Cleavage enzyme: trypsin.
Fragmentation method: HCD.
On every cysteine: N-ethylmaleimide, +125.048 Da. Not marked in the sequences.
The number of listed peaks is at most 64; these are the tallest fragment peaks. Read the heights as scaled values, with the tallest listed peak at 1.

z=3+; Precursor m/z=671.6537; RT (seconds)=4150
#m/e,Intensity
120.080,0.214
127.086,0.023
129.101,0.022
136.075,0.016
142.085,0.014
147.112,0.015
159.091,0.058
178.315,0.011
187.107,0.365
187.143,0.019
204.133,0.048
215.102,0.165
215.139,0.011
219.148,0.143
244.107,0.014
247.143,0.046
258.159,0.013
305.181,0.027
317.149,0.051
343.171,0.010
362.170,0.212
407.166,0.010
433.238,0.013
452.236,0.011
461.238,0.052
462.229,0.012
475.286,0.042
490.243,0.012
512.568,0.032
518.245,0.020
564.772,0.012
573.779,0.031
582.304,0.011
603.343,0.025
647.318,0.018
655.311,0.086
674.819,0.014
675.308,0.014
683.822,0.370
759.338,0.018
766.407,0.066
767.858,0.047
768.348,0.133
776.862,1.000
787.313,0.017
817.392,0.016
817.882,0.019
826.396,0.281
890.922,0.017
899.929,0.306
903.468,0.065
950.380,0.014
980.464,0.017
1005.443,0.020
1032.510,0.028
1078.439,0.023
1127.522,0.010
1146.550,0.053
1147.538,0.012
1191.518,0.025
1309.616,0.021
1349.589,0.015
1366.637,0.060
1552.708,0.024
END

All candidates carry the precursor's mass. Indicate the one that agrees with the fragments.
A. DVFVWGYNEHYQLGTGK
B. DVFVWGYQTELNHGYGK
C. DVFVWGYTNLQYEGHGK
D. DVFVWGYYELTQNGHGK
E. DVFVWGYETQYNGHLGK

A: DVFVWGYNEHYQLGTGK.

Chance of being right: 0.99
Peak assignments:
mz,ion
120.080,Imm-F
129.101,y1-H2O
136.075,Imm-Y
147.112,y1
159.091,Imm-W
187.107,a2
204.133,y2
215.102,b2
219.148,internal-VF-CO
244.107,internal-WG
247.143,internal-VF
305.181,y3
362.170,b3
452.236,y8^2
461.238,b4
475.286,y5
490.243,internal-FVWG
564.772,y10-H2O^2
573.779,y10^2
603.343,y6
647.318,b5
655.311,y11^2
674.819,y12-H2O^2
675.308,y12-NH3^2
683.822,y12^2
766.407,y7
767.858,y13-H2O^2
768.348,y13-NH3^2
776.862,y13^2
817.392,y14-H2O^2
890.922,y15-H2O^2
899.929,y15^2
903.468,y8
1032.510,y9
1146.550,y10
1309.616,y11
1366.637,y12
1552.708,y13